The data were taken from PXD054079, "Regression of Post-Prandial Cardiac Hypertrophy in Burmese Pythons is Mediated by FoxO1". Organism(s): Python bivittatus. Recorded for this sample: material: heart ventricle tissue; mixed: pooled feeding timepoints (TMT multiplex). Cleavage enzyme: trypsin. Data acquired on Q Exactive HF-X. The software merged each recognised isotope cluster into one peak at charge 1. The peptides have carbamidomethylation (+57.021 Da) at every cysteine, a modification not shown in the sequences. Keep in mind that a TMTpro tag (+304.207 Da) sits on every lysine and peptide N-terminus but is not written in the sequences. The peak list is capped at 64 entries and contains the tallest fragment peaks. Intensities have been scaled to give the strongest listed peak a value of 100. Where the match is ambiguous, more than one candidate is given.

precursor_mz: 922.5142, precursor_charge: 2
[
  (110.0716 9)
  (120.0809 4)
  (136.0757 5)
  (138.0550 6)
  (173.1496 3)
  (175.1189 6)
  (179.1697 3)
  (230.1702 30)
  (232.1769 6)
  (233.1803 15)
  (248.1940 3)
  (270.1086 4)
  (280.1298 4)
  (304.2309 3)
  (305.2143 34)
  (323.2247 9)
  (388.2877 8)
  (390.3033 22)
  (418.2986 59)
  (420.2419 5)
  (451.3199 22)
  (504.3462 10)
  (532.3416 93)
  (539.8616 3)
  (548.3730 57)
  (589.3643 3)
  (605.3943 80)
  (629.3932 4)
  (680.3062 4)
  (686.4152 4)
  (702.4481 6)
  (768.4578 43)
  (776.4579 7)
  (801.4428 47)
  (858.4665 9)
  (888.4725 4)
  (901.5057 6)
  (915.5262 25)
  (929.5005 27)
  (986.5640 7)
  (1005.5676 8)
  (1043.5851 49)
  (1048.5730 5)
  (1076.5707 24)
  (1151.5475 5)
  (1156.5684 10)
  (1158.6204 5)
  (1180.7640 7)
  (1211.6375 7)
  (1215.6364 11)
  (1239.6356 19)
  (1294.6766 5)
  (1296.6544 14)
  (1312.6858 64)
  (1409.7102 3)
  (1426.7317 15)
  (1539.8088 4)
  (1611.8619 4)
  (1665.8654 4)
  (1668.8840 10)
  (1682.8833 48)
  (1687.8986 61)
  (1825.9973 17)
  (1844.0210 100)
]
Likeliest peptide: LNPGDGAFYGPK 99%
Chemical formula: C73[13C]14H132N16[15N]4O23; Explained intensity: 73%; Order not shown by the fragments: none
Explained peaks: {"120.0809": "imm(F)", "136.0757": "imm(Y)", "270.1086": "internal PGD", "305.2143": "whole tag", "390.3033": "a1", "418.2986": "b1", "451.3199": "y1", "504.3462": "a2", "532.3416": "b2", "548.3730": "y2", "605.3943": "y3", "629.3932": "b3", "686.4152": "b4", "768.4578": "y4", "801.4428": "b5", "858.4665": "b6", "901.5057": "a7", "915.5262": "y5", "929.5005": "b7", "986.5640": "y6", "1043.5851": "y7", "1048.5730": "a8", "1076.5707": "b8", "1158.6204": "y8", "1211.6375": "a9", "1215.6364": "y9", "1239.6356": "b9", "1294.6766": "y10-H2O", "1296.6544": "b10", "1312.6858": "y10", "1409.7102": "y11-NH3", "1426.7317": "y11", "1844.0210": "prec"}